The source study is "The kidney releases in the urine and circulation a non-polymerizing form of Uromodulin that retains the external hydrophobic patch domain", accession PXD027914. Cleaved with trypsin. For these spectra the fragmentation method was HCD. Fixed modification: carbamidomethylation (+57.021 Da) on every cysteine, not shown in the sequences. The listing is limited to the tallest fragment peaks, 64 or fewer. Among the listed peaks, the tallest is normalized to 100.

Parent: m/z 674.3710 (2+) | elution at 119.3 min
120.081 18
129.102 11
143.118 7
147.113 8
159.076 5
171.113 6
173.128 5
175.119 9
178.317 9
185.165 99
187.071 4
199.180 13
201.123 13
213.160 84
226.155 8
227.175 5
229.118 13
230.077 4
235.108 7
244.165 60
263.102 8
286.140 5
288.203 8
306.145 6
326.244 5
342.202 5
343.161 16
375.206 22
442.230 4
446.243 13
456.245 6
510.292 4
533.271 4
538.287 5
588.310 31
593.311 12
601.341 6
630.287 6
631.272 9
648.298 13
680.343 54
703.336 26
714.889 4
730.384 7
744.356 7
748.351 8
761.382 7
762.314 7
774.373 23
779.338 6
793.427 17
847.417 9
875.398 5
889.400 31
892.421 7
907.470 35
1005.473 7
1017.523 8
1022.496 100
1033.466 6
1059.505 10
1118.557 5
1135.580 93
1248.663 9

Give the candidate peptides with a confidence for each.
VLIDNLSFAMPK
Probability correct: 99%

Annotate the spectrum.
immonium F 120.08, y1-H2O 129.10, y1 147.11, internal LS-CO 173.13, a2 185.17, internal LI-CO 199.18, internal LS 201.12, b2 213.16, y2-H2O 226.16, internal LI 227.18, internal ID 229.12, internal DN 230.08, internal SF 235.11, y2 244.17, internal SFA 306.15, b3 326.24, internal LID 342.20, internal IDN 343.16, y3 375.21, y4 446.24, internal LIDN 456.25, b5-NH3 538.29, y5 593.31, y6 680.34, y7 793.43, y8 907.47, y9-NH3 1005.47, y9 1022.50, y10-NH3 1118.56, y10 1135.58, y11 1248.66

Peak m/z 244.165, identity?
Peak m/z 244.165 -> y2: the last 2 residues (PK), charge 1+.

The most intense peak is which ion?
m/z 1022.496 is identified as y9, representing the last 9 residues (DNLSFAMPK), charge 1+.

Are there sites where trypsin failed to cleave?
The peptide contains none.

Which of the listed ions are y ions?
y1, y2, y3, y4, y5, y6, y7, y8, y9, y10 and y11.